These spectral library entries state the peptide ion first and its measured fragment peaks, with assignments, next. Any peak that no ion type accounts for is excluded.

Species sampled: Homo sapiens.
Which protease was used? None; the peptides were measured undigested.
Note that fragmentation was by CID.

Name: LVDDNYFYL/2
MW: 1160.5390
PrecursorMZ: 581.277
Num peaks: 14
283.144 2 int YF-CO
295.165 46 y2
311.139 9 int YF
442.234 38 y3
474.202 1 int YFY
557.257 18 b5
605.296 18 y4
703.294 9 b6-NH3
720.319 46 b6
850.362 31 b7-NH3
867.388 59 b7
949.389 2 y7
1013.425 37 b8-NH3
1030.451 100 b8
Confidence: 0.99